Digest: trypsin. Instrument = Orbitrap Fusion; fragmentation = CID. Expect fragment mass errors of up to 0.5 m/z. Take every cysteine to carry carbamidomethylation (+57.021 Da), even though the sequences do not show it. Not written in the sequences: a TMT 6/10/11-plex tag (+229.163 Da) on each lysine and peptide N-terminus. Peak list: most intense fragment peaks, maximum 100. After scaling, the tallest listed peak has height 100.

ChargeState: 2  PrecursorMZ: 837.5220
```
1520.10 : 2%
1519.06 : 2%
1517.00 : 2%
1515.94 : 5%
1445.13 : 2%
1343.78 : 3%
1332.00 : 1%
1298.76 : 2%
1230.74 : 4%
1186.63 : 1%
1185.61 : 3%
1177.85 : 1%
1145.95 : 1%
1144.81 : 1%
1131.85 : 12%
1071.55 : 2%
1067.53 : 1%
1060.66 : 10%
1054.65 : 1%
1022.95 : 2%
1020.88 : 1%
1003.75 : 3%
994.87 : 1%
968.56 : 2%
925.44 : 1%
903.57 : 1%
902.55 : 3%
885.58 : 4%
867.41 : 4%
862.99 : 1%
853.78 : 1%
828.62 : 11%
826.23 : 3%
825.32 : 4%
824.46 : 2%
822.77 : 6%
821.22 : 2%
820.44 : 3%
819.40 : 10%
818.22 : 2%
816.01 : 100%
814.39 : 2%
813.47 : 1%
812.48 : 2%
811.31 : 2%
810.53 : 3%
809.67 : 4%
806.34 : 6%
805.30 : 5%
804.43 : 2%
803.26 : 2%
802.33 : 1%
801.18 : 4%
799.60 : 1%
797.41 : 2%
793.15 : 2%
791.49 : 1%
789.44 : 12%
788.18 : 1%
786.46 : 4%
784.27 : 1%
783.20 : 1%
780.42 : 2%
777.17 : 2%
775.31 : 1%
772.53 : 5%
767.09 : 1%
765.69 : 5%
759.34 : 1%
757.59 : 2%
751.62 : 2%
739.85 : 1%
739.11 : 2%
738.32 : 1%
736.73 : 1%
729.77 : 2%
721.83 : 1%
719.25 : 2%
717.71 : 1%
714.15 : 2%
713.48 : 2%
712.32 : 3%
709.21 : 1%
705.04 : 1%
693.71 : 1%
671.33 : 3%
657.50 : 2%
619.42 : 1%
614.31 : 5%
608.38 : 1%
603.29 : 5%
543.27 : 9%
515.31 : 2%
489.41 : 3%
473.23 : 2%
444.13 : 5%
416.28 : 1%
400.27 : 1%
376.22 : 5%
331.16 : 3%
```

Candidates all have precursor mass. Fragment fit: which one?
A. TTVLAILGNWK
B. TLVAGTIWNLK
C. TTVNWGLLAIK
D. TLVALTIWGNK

TLVAGTIWNLK (B). Matched fragment ions of the b and y series: 5 for A, 20 for B, 8 for C and 11 for D.

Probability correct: 0.99
Interpreted peaks:
- 331.16: b1
- 376.22: y1
- 444.13: b2
- 489.41: y2
- 515.31: a3
- 543.27: b3
- 603.29: y3
- 614.31: b4
- 671.33: b5
- 789.44: y4
- 828.62: prec-18^2
- 867.41: b7-18
- 902.55: y5
- 903.57: y5 13C
- 1003.75: y6
- 1060.66: y7
- 1131.85: y8
- 1185.61: b9
- 1186.63: b9 13C
- 1230.74: y9
- 1343.78: y10